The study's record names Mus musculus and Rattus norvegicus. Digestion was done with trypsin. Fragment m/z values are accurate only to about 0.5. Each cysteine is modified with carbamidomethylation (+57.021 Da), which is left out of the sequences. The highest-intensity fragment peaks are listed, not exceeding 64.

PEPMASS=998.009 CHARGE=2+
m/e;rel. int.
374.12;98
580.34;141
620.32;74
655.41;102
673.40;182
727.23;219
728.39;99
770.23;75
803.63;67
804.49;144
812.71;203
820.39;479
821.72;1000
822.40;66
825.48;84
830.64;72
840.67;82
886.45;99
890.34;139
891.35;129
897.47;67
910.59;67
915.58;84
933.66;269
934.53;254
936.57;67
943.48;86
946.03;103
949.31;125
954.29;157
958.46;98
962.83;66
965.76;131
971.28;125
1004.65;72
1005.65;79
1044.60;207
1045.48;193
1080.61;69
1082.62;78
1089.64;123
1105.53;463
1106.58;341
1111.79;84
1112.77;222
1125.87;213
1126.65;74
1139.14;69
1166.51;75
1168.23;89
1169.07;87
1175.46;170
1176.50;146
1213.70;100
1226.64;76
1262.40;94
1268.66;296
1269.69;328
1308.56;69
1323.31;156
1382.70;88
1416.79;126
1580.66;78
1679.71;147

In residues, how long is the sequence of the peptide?
Peptide length = 17 residues.

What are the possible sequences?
{"[-17.0265]-QLEPEFYTALFQEVGLK": "almost certain, 99%"}

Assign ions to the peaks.
673.40 (y6), 820.39 (y7), 1004.65 (y9), 1105.53 (y10), 1268.66 (y11), 821.72 (y14²⁺), 580.34 (b5), 727.23 (b6), 890.34 (b7), 1175.46 (b10), 655.41 (y6-H2O), 915.58 (y8-H2O), 933.66 (y8 or y16-H2O²⁺), 728.39 (b6 isotope), 1106.58 (y10 isotope), 1176.50 (b10 isotope)

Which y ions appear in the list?
y6, y7, y9, y10, y11 and y14.

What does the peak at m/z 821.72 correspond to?
m/z 821.72 is identified as y14²⁺, representing the last 14 residues (PEFYTALFQEVGLK), charge 2+.